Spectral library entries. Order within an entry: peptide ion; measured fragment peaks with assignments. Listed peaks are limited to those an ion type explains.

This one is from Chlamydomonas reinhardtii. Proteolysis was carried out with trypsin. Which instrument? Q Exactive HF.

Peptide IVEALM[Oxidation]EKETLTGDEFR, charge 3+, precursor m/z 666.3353
120.081 2 imm. F
175.119 6 y1
185.129 2 int AL
185.165 18 a2
213.160 6 b2
229.118 2 int VE
277.086 4 int M[Oxidation]E
314.173 3 int EAL
322.187 7 y2
387.188 4 int EKE
451.229 13 y3
472.272 12 int KETL
566.260 7 y4
623.278 25 y5
724.326 45 y6
736.331 16 y12^2+
828.395 11 y14^2+
837.413 15 y7
892.917 18 y15^2+
938.457 67 y8
1067.491 100 y9
1195.595 38 y10
1324.621 27 y11
1720.832 42 y15-64
Chance of being right: 99%

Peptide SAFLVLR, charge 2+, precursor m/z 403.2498
120.081 15 imm. F
131.081 10 a2
158.093 2 y1-17
159.077 4 b2
175.119 12 y1
185.165 2 int LV-28
213.160 2 int LV
233.165 8 int FL-28
261.159 6 int FL
271.176 6 y2-17
288.202 7 y2
306.144 4 b3
360.227 3 int FLV
370.245 2 y3-17
387.270 40 y3
500.355 64 y4
647.423 100 y5
718.457 10 y6
Chance of being right: 99%